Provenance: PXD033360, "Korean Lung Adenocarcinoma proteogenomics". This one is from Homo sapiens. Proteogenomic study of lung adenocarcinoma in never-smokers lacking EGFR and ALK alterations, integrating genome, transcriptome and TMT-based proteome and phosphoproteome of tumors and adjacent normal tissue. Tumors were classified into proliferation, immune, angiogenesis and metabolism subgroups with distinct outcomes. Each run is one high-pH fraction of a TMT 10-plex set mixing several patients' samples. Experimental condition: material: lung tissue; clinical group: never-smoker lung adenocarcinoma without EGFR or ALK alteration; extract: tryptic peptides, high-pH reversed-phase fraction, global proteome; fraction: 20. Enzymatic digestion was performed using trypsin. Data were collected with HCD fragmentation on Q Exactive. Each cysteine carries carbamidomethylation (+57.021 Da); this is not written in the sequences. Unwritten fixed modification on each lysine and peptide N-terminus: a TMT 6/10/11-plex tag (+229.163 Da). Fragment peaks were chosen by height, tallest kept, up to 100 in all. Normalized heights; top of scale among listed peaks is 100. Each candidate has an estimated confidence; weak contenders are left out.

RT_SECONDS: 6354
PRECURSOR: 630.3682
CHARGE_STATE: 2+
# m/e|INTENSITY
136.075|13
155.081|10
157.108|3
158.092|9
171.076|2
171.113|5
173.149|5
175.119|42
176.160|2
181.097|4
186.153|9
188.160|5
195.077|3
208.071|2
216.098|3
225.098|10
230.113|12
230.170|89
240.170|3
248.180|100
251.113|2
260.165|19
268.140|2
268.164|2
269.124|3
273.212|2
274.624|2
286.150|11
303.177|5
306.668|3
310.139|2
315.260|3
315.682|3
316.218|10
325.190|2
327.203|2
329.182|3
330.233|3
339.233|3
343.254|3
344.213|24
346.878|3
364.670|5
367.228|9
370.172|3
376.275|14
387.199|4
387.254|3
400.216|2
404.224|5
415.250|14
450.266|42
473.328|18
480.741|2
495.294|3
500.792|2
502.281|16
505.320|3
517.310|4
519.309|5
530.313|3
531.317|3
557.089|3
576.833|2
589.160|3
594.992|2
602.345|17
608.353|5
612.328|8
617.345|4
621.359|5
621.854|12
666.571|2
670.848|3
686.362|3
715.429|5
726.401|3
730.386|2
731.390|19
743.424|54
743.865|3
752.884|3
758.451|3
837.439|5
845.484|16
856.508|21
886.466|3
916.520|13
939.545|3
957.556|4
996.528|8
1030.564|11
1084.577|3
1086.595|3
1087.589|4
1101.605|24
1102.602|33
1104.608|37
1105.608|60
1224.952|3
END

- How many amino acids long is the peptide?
  Residues: 9.

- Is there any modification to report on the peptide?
  None to report.

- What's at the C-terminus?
  It is arginine (R).

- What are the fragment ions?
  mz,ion
157.108,y1-H2O
158.092,y1-NH3
175.119,y1
230.170,cleaved tag
286.150,y2-NH3
303.177,y2
316.218,a1
329.182,internal-SQL
344.213,b1
387.199,y3-NH3
387.254,a2
400.216,internal-ASQL
404.224,y3
415.250,b2
502.281,b3
517.310,y4
612.328,b4-H2O
621.359,parent-H2O^2+
621.854,parent-NH3^2+
715.429,a5
726.401,b5-NH3
743.424,b5
758.451,y6
845.484,y7
856.508,b6
916.520,y8
939.545,b7-H2O
957.556,b7

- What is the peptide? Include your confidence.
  {"NASQLITQR": 0.99}

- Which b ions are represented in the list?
  b1, b2, b3, b5, b6 and b7.

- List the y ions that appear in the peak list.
  y1, y2, y3, y4, y6, y7 and y8.